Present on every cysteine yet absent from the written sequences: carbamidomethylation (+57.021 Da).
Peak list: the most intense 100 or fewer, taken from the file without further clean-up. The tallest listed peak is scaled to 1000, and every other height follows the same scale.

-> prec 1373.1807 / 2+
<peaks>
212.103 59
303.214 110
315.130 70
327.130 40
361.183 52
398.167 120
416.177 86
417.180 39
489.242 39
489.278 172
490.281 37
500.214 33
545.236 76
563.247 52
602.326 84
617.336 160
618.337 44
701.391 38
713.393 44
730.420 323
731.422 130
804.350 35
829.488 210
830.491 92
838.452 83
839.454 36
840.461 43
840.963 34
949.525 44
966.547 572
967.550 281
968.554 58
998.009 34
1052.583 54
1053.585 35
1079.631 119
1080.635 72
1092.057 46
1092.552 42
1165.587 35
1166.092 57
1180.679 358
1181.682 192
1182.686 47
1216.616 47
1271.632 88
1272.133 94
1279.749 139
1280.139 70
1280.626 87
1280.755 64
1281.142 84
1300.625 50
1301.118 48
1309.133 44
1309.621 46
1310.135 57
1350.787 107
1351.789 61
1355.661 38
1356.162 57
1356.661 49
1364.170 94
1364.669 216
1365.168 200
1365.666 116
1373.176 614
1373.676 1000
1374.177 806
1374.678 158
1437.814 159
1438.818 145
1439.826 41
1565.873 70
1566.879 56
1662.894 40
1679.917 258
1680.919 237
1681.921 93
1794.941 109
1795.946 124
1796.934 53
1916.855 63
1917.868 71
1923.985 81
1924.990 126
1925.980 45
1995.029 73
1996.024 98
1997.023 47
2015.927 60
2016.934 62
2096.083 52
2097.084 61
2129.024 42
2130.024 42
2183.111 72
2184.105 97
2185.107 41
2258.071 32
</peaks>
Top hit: ADQTFSTAEDNQSAVTIHVLQGERK
Match probability: 99%
Other possibilities: none close
Formula: C115H185N35O43 | Mass error: +3.7 ppm | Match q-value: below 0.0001 | Source protein: Chaperone protein DnaK (dnaK, B6EKA1) | Protein positions: 421-445 | Protein's organism: Aliivibrio salmonicida | Residues the ladder does not order: A1-D2, G22-E23, R24-K25
Assignments: 303.214 is y2; 489.278 is y4; 617.336 is y5; 730.420 is y6; 829.488 is y7; 966.547 is y8; 1079.631 is y9; 1180.679 is y10; 1279.749 is y11; 1350.787 is y12; 1437.814 is y13; 1565.873 is y14; 1679.917 is y15; 840.461 is y15(2+); 1794.941 is y16; 1923.985 is y17; 1995.029 is y18; 998.009 is y18(2+); 2096.083 is y19; 2183.111 is y20; 1092.057 is y20(2+); 1165.587 is y21(2+); 1280.139 is y23(2+); 315.130 is b3; 416.177 is b4; 563.247 is b5; 1916.855 is b18; 2015.927 is b19; 2129.024 is b20; 713.393 is y6-17; 949.525 is y8-17; 1662.894 is y15-17; 1271.632 is y23-17(2+); 398.167 is b4-18; 545.236 is b5-18; 804.350 is b8-18; 1364.170 is p-18(2+); 1364.669 is p-17(2+); 1373.176 is p(2+); 417.180 is b4+i; 490.281 is y4+i; 618.337 is y5+i; 731.422 is y6+i; 830.491 is y7+i; 840.963 is y15(2+)+i; 967.550 is y8+i; 968.554 is y8+2i; 1080.635 is y9+i; 1092.552 is y20(2+)+i; 1166.092 is y21(2+)+i; 1181.682 is y10+i; 1182.686 is y10+2i; 1272.133 is y23-17(2+)+i; 1280.755 is y11+i; 1351.789 is y12+i; 1365.168 is p-17(2+)+i; 1365.666 is p-17(2+)+2i; 1373.676 is p(2+)+i; 1374.177 is p(2+)+2i; 1374.678 is p(2+)+3i; 1438.818 is y13+i; 1439.826 is y13+2i; 1566.879 is y14+i; 1680.919 is y15+i; 1681.921 is y15+2i; 1795.946 is y16+i; 1796.934 is y16+2i; 1917.868 is b18+i; 1924.990 is y17+i; 1925.980 is y17+2i; 1996.024 is y18+i; 1997.023 is y18+2i; 2016.934 is b19+i; 2097.084 is y19+i; 2130.024 is b20+i; 2184.105 is y20+i; 2185.107 is y20+2i

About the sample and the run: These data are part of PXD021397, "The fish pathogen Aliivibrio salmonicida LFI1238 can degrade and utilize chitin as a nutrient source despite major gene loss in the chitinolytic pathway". Taxonomy: Aliivibrio salmonicida LFI1238. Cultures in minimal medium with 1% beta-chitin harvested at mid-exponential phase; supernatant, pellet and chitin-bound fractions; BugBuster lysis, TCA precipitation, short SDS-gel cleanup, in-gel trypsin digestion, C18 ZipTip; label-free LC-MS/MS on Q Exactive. Sample conditions: strain: LFI1238; medium: minimal medium with 1% beta-chitin as sole carbon source; time: mid-exponential phase. Peptides were generated by digestion with trypsin. The peptide ions were fragmented by HCD; the mass spectrometer was Q Exactive.